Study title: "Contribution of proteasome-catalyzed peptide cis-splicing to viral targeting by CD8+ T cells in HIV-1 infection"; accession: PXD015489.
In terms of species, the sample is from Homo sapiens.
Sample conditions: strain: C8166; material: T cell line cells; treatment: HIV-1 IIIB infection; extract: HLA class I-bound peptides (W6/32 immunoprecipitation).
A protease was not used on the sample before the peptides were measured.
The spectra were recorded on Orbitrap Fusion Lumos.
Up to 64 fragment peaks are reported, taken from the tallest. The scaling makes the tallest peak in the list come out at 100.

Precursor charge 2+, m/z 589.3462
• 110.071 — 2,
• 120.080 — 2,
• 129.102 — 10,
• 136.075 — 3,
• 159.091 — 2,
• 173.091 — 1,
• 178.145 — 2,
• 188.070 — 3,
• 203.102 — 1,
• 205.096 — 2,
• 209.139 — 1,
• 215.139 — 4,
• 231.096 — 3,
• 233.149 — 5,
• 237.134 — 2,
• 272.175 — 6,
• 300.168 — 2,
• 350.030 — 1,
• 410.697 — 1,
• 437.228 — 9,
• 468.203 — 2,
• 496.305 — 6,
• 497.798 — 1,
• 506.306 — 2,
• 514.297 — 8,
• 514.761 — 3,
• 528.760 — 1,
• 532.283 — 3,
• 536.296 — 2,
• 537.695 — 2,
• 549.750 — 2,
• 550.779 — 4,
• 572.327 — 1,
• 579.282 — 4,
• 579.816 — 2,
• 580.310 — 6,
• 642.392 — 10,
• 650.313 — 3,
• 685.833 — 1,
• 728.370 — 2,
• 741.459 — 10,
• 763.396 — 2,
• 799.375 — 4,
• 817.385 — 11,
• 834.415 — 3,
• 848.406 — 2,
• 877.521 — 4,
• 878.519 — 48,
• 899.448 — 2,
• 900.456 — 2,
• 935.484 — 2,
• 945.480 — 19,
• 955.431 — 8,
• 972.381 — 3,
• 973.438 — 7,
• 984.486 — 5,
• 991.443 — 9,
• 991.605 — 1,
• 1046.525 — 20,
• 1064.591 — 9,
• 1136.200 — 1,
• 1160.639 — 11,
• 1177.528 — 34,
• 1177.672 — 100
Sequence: WIHVKPERL
Reliability: 99%
Calculated monoisotopic mass: 1176.6768 Da
Matched intensity: 24%
Order not fixed by the main ion series: P6-L9
Annotated peaks: 514.30 = y4; 642.39 = y5; 741.46 = y6; 878.52 = y7; 991.61 = y8; 496.31 = y8++; 300.17 = b2; 437.23 = b3; 536.30 = b4; 272.18 = a2; 110.07 = H immonium; 159.09 = W immonium